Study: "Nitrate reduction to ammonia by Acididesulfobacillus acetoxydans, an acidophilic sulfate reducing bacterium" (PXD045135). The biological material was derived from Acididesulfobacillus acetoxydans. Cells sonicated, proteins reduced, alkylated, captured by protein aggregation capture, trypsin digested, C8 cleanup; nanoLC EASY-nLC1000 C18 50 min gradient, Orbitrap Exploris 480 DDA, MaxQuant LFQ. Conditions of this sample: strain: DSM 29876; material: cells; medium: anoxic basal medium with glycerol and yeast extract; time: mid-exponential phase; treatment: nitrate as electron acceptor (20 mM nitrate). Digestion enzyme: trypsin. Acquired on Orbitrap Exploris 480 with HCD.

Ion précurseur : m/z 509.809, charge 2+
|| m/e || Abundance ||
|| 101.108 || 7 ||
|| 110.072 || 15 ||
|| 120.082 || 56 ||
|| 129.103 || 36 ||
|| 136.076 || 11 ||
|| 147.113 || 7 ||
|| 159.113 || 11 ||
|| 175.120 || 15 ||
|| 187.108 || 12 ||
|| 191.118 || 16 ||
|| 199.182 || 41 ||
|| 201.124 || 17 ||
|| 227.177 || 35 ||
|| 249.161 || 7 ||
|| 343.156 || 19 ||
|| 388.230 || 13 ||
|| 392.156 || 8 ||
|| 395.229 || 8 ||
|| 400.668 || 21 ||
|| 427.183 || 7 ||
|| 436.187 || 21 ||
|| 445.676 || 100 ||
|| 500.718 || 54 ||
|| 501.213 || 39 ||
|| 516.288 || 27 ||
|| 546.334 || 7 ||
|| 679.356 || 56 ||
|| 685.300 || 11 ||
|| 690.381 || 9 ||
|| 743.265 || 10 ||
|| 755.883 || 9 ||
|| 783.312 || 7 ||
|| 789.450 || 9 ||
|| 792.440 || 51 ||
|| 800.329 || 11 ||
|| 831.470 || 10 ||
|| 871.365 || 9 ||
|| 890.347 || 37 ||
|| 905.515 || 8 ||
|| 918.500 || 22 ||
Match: LLIYQAAAR 99%
Share of listed intensity explained: 29%
From protein: Acyl-CoA dehydrogenase (DEACI_1116, A0A8S0VW80)
Protein positions: 318-326
Species: Acididesulfobacillus acetoxydans
Precursor neutral mass: 1017.603 Da
Residues the ladder does not order: none
Identified fragments: 679.356 is y6 | 792.440 is y7 | 199.182 is a2 | 227.177 is b2 | 516.288 is y5 | 175.120 is y1 | 388.230 is y4 | 136.076 is Y immonium